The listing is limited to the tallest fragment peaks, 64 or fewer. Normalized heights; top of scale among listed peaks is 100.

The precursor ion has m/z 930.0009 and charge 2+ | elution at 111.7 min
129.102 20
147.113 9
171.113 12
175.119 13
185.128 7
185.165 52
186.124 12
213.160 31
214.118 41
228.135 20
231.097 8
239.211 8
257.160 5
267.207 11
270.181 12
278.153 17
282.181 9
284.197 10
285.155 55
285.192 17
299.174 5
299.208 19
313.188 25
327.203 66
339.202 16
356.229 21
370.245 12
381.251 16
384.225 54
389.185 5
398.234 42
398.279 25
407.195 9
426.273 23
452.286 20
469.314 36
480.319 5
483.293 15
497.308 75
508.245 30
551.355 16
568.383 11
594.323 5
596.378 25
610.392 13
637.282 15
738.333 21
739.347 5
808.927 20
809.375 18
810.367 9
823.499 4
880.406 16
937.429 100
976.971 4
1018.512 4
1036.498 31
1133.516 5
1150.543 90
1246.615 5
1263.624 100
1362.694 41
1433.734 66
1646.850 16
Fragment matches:
129.102	y1-H2O
147.113	y1
171.113	int(VA)
185.165	a2
186.124	int(NV-CO)
213.160	b2
214.118	int(NV)
228.135	int(IN)
231.097	int(TE)
270.181	b3
278.153	y2
284.197	int(AVI)
285.155	int(GGVA)
299.174	int(VGAA)
299.208	a4
313.188	int(VGGV)
327.203	b4
384.225	int(INVG)
389.185	y3-H2O
398.279	a5
407.195	y3
426.273	b5
469.314	a6
497.308	b6
508.245	y4
568.383	a7
596.378	b7
637.282	y5
738.333	y6
809.375	y7
823.499	b9
880.406	y8
937.429	y9
1036.498	y10
1133.516	y11-NH3
1150.543	y11
1263.624	y12
1362.694	y13
1433.734	y14
1646.850	y17
Sequences that fit: {"LVGGVAVINVGAATETEMK": 0.99}
Precursor error: +0.1 ppm; Matched intensity: 80%; Cleavages seen: 17 of 18; Precursor neutral mass: 1857.987 Da; Order taken from the database: L1-V2

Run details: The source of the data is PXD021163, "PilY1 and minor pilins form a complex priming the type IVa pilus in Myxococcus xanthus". Organism(s): Myxococcus xanthus DK 1622. The sample: strain: DK1622 derivative. The peptides result from digestion with trypsin. These spectra were measured on Q Exactive.